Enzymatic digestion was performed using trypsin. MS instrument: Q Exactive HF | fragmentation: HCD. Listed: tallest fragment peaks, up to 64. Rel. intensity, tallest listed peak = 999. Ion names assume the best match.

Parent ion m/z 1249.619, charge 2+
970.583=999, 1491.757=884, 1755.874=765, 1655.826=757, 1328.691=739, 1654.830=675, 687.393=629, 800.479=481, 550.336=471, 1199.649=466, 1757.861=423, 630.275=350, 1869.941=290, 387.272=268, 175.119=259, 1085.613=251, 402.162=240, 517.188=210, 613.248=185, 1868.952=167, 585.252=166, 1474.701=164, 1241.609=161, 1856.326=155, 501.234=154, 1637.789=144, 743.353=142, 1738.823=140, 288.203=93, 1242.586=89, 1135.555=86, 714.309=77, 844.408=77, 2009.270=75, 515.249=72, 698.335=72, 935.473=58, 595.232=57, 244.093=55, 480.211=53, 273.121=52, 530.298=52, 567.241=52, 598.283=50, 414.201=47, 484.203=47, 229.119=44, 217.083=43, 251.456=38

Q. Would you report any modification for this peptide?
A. No, none to report.

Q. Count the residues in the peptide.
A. Residue count: 21.

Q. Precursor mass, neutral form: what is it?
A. Computed: 2497.223 Da. Method: (m/z − 1.00728) × 2.

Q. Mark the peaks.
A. y1 +R (175.119), y2 +I (288.203), y3 +V (387.272), y4 +Y (550.336), y5 +H (687.393), y6 +L (800.479), y8 +GI (970.583), y9 +D (1085.613), y10 +N (1199.649), y11 +E (1328.691), y12 +Y (1491.757), y13 +Y (1654.830), y14 +T (1755.874), y15 +L (1868.952), y19(2+) (1135.555), b2 +ID (229.119), b5 +TGN (501.234), b6 +E (630.275), b7 +L (743.353), b8 +T (844.408), y13-NH3 (1637.789), b5-NH3 (484.203), b6-NH3 (613.248), internal-DT (217.083), internal-NE (244.093), internal-TGN (273.121), internal-TGNE (402.162), internal-GNEL (414.201), y13 isotope (1655.826), y15 isotope (1869.941)

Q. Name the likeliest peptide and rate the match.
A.
#1 IDTGNELTYYENDGILHYVIR (99%)